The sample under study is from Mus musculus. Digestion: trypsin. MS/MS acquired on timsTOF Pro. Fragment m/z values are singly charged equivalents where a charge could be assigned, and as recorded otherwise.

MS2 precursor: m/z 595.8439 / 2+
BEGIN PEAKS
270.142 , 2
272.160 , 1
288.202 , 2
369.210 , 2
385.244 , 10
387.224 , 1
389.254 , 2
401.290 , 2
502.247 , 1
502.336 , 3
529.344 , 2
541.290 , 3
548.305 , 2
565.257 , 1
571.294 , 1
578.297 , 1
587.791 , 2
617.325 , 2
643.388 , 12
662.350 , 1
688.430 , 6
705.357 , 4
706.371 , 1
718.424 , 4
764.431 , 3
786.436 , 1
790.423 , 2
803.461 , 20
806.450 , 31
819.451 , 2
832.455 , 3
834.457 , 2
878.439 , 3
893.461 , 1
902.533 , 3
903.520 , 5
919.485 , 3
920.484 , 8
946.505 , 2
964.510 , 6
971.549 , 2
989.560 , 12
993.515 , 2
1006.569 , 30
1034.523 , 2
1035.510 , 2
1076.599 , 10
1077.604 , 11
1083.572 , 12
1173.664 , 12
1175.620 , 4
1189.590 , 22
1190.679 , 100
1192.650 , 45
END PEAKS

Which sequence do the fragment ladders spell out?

The precursor ion at m/z 595.8439 carries charge 2+, so its neutral mass is 1189.673 Da.

We read the y series from the C-terminus, starting from water plus a proton (19.018):
y2 288.202: +269.184 = maybe L/I + R; order not shown
y3 401.290: +113.088 = L/I
y4 529.344: +128.054 = Q
y5 643.388: +114.044 = N
y6 806.450: +163.062 = Y
y? 1006.569: +200.119 = maybe L/I + S, or T + V; order not shown
y? 1077.604: +71.035 = A
Remainder from the last y ion to MH+: 113.08 = L/I

In the b series, reading runs from the N-terminus and begins at a proton (1.007):
b? 385.244: +384.237 = a gap of unknown composition
b? 548.305: +163.061 = Y
b? 662.350: +114.045 = N

Partial sequence: LA(200.119 Da)YNQL(269.184 Da). L = Leu or Ile.

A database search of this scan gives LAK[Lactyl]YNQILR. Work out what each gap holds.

K[Lactyl] accounts for the 200.119 gap (calc. 200.116).
LR accounts for the 269.184 gap (calc. 269.185).
Its calculated mass is 1189.682 Da, and the precursor gives 1189.673.

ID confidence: 90%
What each peak is: 288.202 is y2+, 385.244 is b3+, 401.290 is y3+, 529.344 is y4+, 548.305 is b4+, 643.388 is y5+, 662.350 is b5+, 806.450 is y6+, 1006.569 is y7+, 1077.604 is y8+